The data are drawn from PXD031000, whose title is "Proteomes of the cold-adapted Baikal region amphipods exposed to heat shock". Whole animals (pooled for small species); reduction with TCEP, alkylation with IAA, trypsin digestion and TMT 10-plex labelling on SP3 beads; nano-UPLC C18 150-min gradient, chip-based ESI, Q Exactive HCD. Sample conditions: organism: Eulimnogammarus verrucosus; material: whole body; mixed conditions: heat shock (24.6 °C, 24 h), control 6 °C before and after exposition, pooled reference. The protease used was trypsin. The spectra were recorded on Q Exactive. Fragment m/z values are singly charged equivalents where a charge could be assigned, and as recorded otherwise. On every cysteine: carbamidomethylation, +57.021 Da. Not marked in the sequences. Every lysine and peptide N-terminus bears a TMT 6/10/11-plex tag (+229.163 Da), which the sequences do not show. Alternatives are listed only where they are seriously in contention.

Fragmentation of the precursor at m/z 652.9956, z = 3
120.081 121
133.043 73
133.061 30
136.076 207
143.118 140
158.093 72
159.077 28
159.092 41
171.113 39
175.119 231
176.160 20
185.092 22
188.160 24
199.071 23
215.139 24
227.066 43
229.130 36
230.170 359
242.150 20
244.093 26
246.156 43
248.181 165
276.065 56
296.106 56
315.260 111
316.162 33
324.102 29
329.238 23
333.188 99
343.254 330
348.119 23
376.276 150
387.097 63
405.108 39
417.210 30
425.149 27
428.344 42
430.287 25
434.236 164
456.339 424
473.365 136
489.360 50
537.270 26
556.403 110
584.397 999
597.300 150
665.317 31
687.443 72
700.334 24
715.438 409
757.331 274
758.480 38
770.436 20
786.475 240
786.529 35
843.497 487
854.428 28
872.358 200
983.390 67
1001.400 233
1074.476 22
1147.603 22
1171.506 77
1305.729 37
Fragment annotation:
y1	175.119
y2	246.156
y3	333.188
y4	434.236
y5	597.300
y6	757.331
y7	872.358
y8	1001.400
y10	1171.506
b1	343.254
b2	456.339
b3	584.397
b4	715.438
b5	786.475
b6	843.497
y1-NH3	158.093
y2-NH3	229.130
y3-NH3	316.162
y4-NH3	417.210
y8-H2O	983.390
a1	315.260
a2	428.344
a3	556.403
a4	687.443
a5	758.480
internal-GI-CO	143.118
internal-SA	159.077
internal-GI	171.113
internal-LQ	242.150
internal-DC	276.065
internal-CY-CO	296.106
internal-CY	324.102
internal-EDC-H2O	387.097
internal-EDC	405.108
internal-CYT	425.149
C(cam) immonium	133.043
Y immonium	136.076
whole tag	230.170
Suggested sequence: LLQMAGIEDCYTSAR
Probability: 99%
Formula: C80[13C]4H138N21[15N]O27S2
Monoisotopic mass: 1955.9648 Da
Precursor mass error: +0.1 ppm
Bonds covered: 14 of 14
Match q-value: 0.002
Order not shown by the fragments: none